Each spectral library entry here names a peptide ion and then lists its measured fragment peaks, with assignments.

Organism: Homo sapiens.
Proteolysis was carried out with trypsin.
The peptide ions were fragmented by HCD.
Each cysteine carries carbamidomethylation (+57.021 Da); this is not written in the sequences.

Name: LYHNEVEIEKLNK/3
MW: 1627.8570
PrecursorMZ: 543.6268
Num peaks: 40
129.102 999 y1-H2O
130.086 204 y1-NH3
136.075 609 imm(Y)
147.113 282 y1
175.119 178
215.138 141
226.118 142
240.134 303 EK-H2O internal
244.092 189 NE internal
244.128 136 y2-NH3
249.159 369 a2
252.108 272 HN internal
258.144 124 EK internal
261.155 405 y2
301.129 287 YH internal
315.154 179
329.152 109 b5(2+)
356.175 134
363.140 109 HNE-H2O internal
364.689 331
371.228 167 IEK internal
374.239 403 y3
381.151 286 HNE internal
414.212 349 b3
451.575 163 y11(3+)
480.219 219 HNEV internal
484.312 111 IEKL internal
502.333 382 y4
528.255 193 b4
609.261 246
613.362 202 y5-H2O
631.376 527 y5
657.298 592 b5
676.860 181 y11(2+)
744.460 315 y6
756.366 246 b6
772.325 106
855.491 105 y7-H2O
873.504 247 y7
885.407 275 b7
Confidence: confident, 99%

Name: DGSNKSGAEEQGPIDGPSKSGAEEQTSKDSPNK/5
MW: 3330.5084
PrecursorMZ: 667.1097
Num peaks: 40
127.086 396 GP-CO internal
129.066 306 GA internal
129.102 820 y1-H2O
145.060 288 a2
147.112 296 y1
155.081 494 GP internal
173.055 289 b2
183.149 735
240.097 281 EQ-H2O internal
241.081 260
258.108 270 EQ internal
326.170 259 PID internal
351.202 355
358.208 489 y3
383.192 345 GPID internal
445.240 611 y4
544.015 248
544.266 316
560.266 350 y5
616.295 528 y18(3+)
646.274 252 b7
654.639 651 y19(3+)
692.667 304
717.315 553 b8
724.684 585 y21(3+)
739.340 251 y14(2+)
739.840 275 y14(2+)+i
743.691 999 y22(3+)
775.382 415
780.703 521
786.374 254 y23(3+)
828.342 254 b9-H2O
846.357 647 b9
876.440 479 y8
895.430 305 y17(2+)
896.416 238
923.940 832 y18(2+)
972.943 243 y19-NH3(2+)
975.396 344 b10
981.453 629 y19(2+)
Confidence: confident, 99%

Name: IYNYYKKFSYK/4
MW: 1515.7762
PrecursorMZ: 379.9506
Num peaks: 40
103.054 20
110.072 72
119.049 70
120.081 216 imm(F)
129.102 236 y1-H2O
130.086 71 y1-NH3
136.075 999 imm(Y)
147.113 64 y1
159.091 140
173.128 56
175.118 46
226.607 41
233.092 91
249.160 18 a2
250.119 94 YN-CO internal
261.087 41
271.639 47
278.113 85 YN internal
280.152 23
289.693 42
299.138 22
373.219 143
397.207 43 y3
446.275 19
462.895 39
468.569 83 y10(3+)
482.268 70 y7(2+)
493.913 49
544.273 43 y4
559.301 94
563.800 156 y8(2+)
568.792 20
612.307 76 y9-NH3(2+)
612.808 96 y9-NH3(2+)+i
620.822 185 y9(2+)
626.304 21
646.327 125
672.371 60 y5
800.454 43 y6
963.517 52 y7
Confidence: confident, 99%

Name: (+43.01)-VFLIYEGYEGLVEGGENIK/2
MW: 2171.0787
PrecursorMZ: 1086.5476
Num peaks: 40
120.081 176 imm(F)
136.076 62 imm(Y)
143.081 80 b1
147.113 93 y1
214.751 41
231.743 43
233.637 41
244.092 45 EN internal
260.197 70 y2
290.150 999 b2
293.114 72 YE internal
346.141 40
350.135 61 YEG internal
358.135 43 GGEN internal
374.241 101 y3
403.234 870 b3
444.060 41
516.319 308 b4
560.306 59 y5
605.761 43
617.326 202 y6
629.291 42
726.979 39
746.367 220 y7
843.453 41
845.443 123 y8
917.498 42
1015.554 112 y10
1078.795 40
1144.597 102 y11
1152.106 41
1160.134 42
1294.346 43
1365.687 64
1416.769 64
1493.730 62 y14
1611.802 59
1656.793 72 y15
1731.015 41
1834.483 42
Confidence: confident, 99%